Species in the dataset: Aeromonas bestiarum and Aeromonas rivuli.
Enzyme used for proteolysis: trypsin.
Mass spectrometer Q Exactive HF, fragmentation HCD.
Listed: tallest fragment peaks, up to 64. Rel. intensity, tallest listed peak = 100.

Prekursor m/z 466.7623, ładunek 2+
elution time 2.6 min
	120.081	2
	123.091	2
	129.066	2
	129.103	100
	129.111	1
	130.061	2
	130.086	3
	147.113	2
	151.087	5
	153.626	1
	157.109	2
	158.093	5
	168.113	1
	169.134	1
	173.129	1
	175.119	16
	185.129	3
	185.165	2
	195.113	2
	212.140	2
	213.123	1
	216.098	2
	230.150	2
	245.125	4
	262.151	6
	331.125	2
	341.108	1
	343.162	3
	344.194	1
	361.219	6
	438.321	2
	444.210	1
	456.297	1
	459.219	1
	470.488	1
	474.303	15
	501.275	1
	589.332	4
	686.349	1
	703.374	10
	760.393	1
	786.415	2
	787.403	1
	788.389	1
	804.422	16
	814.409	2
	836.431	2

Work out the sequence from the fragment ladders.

A precursor at m/z 466.7623 with charge 2+ means a neutral mass of 931.510 Da.

y ladder, starting at 19.018 for water plus a proton, read from the C-terminus:
y1 175.119: +156.101 = R
y2 262.151: +87.032 = S
y3 361.219: +99.068 = V
y4 474.303: +113.084 = L/I
y5 589.332: +115.029 = D
y6 703.374: +114.042 = N
y7 804.422: +101.048 = T
Interval from the last y ion to the full peptide (MH+): 128.10 = K

With a proton (1.007) as the starting point, the b ladder from the N-terminus reads:
b2 230.150: +229.143 = perhaps K + T (order unknown)
b3 344.194: +114.044 = N
b4 459.219: +115.025 = D

KTNDLVSR is the matched peptide, and its calculated mass is 931.509 Da. These steps cannot tell L from I.

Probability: 99%
Fragment assignments: 157.109 (y1-H2O), 158.093 (y1-NH3), 175.119 (y1), 212.140 (b2-H2O), 213.123 (b2-NH3), 230.150 (b2), 245.125 (y2-NH3), 262.151 (y2), 331.125 (int. TND), 343.162 (int. NDL), 344.194 (b3), 361.219 (y3), 444.210 (int. TNDL), 456.297 (y4-H2O), 459.219 (b4), 474.303 (y4), 589.332 (y5), 686.349 (y6-NH3), 703.374 (y6), 786.415 (y7-H2O), 787.403 (y7-NH3), 804.422 (y7)